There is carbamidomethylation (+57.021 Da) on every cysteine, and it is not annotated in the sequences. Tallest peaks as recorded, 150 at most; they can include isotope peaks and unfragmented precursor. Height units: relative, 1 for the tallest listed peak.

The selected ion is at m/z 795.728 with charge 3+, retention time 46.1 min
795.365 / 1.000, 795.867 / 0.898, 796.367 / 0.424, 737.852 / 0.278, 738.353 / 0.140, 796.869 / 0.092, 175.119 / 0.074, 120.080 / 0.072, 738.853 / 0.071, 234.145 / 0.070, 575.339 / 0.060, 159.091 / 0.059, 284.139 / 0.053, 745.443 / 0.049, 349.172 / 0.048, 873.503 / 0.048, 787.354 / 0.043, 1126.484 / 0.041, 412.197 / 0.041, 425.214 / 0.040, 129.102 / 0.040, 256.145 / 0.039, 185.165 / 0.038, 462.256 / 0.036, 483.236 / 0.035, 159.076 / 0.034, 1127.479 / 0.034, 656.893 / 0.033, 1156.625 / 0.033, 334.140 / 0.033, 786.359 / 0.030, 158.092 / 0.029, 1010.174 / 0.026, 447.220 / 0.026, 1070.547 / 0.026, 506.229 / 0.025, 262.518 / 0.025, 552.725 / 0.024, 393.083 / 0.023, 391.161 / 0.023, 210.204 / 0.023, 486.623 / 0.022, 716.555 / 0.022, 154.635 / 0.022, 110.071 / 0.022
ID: IVDGQEAGWGESPWQAVLLDSK 90%
Molecular formula: C107H161N27O35
Calculated mass: 2384.1648 Da
Intensity explained: 13%
Bond coverage: 7 of 21
Residues the ladder does not order: I1-S12, P13-W14, A16-V17, S21-K22
Fragment ions: y2 +SK (234.145), y3 +D (349.172), y4 +L (462.256), y5 +L (575.339), y7 +AV (745.443), y8 +Q (873.503), y10 +PW (1156.625), y1-H2O (129.102), a2 (185.165), internal PWQ (412.197), internal PWQA (483.236), W immonium (159.091)

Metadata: The peptides come from proteins digested with trypsin. Acquisition was done on Q Exactive.